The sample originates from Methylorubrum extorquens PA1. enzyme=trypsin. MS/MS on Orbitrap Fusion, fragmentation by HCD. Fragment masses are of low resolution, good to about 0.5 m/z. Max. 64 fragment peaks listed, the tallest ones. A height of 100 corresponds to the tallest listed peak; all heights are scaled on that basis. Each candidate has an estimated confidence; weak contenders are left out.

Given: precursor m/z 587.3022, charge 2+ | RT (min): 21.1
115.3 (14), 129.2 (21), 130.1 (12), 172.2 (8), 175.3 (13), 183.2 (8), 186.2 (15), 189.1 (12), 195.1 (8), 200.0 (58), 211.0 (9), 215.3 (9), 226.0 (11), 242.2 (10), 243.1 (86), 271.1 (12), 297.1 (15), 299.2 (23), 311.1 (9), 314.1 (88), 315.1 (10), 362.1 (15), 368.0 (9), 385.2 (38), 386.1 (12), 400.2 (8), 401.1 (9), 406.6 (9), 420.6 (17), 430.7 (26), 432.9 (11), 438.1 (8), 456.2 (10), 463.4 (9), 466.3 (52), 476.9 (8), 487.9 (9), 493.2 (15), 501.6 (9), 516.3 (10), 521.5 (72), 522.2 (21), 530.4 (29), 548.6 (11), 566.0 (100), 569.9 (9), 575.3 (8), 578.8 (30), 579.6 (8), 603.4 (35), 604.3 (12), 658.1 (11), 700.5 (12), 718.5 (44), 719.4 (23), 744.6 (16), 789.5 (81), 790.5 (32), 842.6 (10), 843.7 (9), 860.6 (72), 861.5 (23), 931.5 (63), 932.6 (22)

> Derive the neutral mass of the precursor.
1172.590 Da, where the mass equals 2 times (m/z − 1.00728).

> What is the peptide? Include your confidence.
(+43.01)-AQAAADSVNKR (prob. 90%)

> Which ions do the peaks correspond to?
314.1 [b3] | 243.1 [b2] | 789.5 [y7] | 860.6 [y8] | 931.5 [y9] | 466.3 [y9 2+] | 718.5 [y6] | 385.2 [b4] | 603.4 [y5] | 790.5 [y7 isotope] | 530.4 [y10 2+] | 861.5 [y8 isotope] | 719.4 [y6 isotope] | 932.6 [y9 isotope] | 297.1 [b3-NH3] | 175.3 [y1] | 386.1 [b4 isotope] | 604.3 [y5 isotope] | 516.3 [y4] | 438.1 [b5-H2O]